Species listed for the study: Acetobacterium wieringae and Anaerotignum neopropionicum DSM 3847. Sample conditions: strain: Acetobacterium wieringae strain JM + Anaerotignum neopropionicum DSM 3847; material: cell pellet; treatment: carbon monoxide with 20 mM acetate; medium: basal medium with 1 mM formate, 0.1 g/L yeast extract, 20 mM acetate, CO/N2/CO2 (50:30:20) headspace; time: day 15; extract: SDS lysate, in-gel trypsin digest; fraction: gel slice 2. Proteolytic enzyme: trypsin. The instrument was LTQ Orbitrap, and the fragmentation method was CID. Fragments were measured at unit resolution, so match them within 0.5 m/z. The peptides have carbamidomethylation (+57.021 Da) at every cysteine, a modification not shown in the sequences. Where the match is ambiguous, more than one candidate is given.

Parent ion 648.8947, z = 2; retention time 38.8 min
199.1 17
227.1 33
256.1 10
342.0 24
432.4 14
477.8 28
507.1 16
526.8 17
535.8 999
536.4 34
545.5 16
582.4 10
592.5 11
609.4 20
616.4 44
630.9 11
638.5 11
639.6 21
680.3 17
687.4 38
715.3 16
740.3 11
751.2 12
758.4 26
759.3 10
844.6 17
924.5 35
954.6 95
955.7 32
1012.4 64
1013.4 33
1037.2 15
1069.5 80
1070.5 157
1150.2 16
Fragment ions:
1070.5  y10
535.8  y10²⁺
227.1  b2 +LL
740.3  b7
924.5  b9 +AI
Best hit: LLPEEASAIILK
Confidence in the match: near certain, 99%
Mods: none
Molecular formula: C60H105N13O18
Theoretical neutral mass: 1295.7701 Da
Share of listed intensity explained: 61%
Cleavages seen: 3 of 11
Neutral mass: 1295.775 Da
Stretches of unproven order: P3-S7, A8-I9, I10-K12